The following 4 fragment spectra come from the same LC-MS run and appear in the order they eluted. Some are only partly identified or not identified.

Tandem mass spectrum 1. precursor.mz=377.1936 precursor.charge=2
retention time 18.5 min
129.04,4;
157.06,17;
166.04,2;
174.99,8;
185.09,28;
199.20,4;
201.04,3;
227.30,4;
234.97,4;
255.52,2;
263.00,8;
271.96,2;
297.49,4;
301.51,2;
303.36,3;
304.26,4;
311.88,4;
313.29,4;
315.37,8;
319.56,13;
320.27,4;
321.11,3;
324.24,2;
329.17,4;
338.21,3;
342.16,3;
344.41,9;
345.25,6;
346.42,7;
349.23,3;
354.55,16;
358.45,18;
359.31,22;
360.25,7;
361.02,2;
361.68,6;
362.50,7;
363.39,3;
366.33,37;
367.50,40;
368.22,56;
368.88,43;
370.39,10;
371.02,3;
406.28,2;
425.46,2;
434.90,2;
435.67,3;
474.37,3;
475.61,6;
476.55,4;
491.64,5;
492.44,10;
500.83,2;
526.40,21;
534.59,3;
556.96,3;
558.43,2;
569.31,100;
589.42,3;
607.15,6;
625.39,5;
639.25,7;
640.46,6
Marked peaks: y4 (406.28), y5 (569.31), b2 (185.09), a2 (157.06), a3 (320.27), precursor-H2O++ (368.22)
ID: LAYSN[Deamidated]GK
Certainty: highly likely
Precursor error: +2.9 ppm
Share of listed intensity explained: 33%
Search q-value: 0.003

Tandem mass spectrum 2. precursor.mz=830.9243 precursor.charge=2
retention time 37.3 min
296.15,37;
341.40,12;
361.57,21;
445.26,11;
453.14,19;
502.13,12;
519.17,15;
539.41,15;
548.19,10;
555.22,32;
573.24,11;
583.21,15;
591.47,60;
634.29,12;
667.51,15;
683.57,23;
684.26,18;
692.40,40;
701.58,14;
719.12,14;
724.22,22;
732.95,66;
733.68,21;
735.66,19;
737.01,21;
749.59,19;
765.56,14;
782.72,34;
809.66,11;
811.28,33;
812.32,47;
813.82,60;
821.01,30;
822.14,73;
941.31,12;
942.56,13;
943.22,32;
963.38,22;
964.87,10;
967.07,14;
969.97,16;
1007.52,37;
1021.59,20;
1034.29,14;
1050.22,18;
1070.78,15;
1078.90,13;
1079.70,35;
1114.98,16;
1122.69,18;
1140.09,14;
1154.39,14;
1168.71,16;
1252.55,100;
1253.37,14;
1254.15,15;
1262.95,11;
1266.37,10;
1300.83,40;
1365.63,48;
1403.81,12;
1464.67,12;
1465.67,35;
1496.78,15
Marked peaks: y5 (591.47), y8 (963.38), y10 (1252.55), y11 (1365.63), y11++ (683.57), y12 (1464.67), y12++ (732.95), y13++ (782.72), b3 (296.15), b5 (583.21), b11 (1300.83), y5-H2O (573.24), b10-NH3 (1154.39), b13-H2O (1496.78), a5 (555.22), precursor-H2O++ (822.14), y10 M+1 (1253.37)
ID: PVVIC[+71.0371]DKEDTETIK
Certainty: highly likely

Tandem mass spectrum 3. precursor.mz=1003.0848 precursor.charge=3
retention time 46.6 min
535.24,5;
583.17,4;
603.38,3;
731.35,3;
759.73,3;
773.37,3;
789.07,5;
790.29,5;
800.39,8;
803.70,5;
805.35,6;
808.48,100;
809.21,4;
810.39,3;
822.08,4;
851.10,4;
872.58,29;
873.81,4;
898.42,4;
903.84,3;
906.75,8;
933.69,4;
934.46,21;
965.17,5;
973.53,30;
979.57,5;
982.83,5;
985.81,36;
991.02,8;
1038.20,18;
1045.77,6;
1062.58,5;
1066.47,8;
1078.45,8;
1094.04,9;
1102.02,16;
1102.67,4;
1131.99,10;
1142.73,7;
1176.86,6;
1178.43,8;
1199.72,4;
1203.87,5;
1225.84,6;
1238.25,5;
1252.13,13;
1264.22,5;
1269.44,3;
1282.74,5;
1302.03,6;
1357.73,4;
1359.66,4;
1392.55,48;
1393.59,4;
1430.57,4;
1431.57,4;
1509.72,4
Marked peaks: y14++ (808.48), b7 (805.35), b9 (1062.58), b12 (1392.55), b16++ (979.57), b12 M+1 (1393.59)
ID: VYELSNVQEDSQPMC[+71.0371]YSNC[+71.0371]PDGQSTA
Certainty: about even

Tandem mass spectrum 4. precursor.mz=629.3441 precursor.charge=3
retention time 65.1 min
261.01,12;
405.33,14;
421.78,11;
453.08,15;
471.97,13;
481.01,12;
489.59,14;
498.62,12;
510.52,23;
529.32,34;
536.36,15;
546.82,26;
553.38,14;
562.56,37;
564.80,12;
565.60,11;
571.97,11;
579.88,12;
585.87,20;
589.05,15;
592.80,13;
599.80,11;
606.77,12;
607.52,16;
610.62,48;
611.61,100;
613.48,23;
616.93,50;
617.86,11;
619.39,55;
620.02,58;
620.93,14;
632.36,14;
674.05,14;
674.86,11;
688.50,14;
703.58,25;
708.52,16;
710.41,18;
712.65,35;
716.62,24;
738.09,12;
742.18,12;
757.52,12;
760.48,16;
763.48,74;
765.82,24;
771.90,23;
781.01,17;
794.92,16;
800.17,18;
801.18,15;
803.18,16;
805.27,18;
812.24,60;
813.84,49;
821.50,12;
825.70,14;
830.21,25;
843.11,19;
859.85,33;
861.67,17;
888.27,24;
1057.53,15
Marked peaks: no assignments
ID: none found

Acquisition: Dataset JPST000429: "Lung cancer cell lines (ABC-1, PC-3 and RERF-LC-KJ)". Organism(s): Homo sapiens. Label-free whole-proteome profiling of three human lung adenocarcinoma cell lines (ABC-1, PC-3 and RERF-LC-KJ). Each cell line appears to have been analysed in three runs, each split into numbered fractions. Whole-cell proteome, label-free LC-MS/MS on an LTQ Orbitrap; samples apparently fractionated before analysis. Peptides were produced with trypsin as the protease. The peptide ions were fragmented by CID; the mass spectrometer was LTQ Orbitrap. Expect fragment mass errors of up to 0.5 m/z.